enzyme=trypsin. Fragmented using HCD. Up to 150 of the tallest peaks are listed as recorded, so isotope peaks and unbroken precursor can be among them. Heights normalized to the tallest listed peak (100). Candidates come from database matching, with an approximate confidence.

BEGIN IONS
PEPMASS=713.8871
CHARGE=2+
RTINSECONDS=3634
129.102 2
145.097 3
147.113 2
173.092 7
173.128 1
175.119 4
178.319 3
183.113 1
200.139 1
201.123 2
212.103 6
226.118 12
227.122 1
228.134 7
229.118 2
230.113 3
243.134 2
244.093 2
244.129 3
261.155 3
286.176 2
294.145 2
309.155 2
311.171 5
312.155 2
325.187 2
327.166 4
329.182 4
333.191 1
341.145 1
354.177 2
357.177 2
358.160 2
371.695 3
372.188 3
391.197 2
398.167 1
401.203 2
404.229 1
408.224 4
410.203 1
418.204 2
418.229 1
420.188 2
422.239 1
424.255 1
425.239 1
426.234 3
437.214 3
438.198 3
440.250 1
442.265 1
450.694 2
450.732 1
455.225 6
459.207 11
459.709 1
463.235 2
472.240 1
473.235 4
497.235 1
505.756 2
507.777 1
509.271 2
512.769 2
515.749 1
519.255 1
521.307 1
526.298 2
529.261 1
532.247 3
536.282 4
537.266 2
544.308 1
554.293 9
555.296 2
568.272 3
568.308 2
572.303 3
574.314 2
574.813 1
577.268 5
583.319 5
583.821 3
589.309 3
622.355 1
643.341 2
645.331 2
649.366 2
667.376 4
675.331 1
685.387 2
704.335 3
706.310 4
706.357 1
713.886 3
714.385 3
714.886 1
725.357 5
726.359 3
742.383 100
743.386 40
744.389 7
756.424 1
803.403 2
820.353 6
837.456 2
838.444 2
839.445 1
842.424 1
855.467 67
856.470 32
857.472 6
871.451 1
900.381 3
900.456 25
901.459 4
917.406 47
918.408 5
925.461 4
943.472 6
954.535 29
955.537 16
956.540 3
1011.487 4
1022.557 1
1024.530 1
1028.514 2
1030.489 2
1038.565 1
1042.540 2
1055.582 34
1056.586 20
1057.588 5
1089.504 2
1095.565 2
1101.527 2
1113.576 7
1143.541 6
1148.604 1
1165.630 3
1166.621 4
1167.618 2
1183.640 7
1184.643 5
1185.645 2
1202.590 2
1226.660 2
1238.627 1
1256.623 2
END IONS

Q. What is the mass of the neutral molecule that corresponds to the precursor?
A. The calculation (m/z − 1.00728) × 2 returns 1425.760 Da.

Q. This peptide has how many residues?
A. Residues: 13.

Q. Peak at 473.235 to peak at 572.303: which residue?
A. Difference 99.068, in line with valine (V) (residue mass 99.068).

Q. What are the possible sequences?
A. GSVQTVLPLNNER, 99%

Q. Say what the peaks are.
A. 175.119 = y1+, 418.204 = y3+, 532.247 = y4+, 645.331 = y5+, 742.383 = y6+, 371.695 = y6++, 855.467 = y7+, 954.535 = y8+, 1055.582 = y9+, 1183.640 = y10+, 244.129 = b3+, 372.188 = b4+, 473.235 = b5+, 572.303 = b6+, 685.387 = b7+, 725.357 = y6-NH3+, 837.456 = y7-H2O+, 838.444 = y7-NH3+, 1038.565 = y9-NH3+, 1165.630 = y10-H2O+, 1166.621 = y10-NH3+, 583.319 = y10-H2O++, 226.118 = b3-H2O+, 354.177 = b4-H2O+, 455.225 = b5-H2O+, 554.293 = b6-H2O+, 667.376 = b7-H2O+, 544.308 = a6+, 713.886 = precursor++, 173.128 = int TV-CO, 183.113 = int TV-H2O, 200.139 = int VQ-CO, 201.123 = int TV, 212.103 = int QT-H2O, 228.134 = int VQ, 230.113 = int QT, 244.093 = int NE, 311.171 = int VQT-H2O, 325.187 = int PLN, 329.182 = int VQT, 442.265 = int QTVL, 568.272 = int PLNNE, 227.122 = b3-H2O+ M+1, 555.296 = b6-H2O+ M+1, 583.821 = y10-H2O++ M+1, 714.385 = precursor++ M+1, 714.886 = precursor++ M+2, 726.359 = y6-NH3+ M+1, 743.386 = y6+ M+1, 744.389 = y6+ M+2, 839.445 = y7-NH3+ M+1, 856.470 = y7+ M+1, 857.472 = y7+ M+2, 955.537 = y8+ M+1, 956.540 = y8+ M+2, 1056.586 = y9+ M+1, 1057.588 = y9+ M+2, 1167.618 = y10-NH3+ M+1, 1184.643 = y10+ M+1, 1185.645 = y10+ M+2
Apparently also in the isolation window: TALDQPVDGQAWK [z=2] - 147.113 = y1+, 173.092 = b2+, 286.176 = b3+, 333.191 = y2+, 401.203 = b4+, 404.229 = y3+, 529.261 = b5+, 589.309 = y5+, 704.335 = y6+, 803.403 = y7+, 900.456 = y8+, 1028.514 = y9+, 1143.541 = y10+, 1256.623 = y11+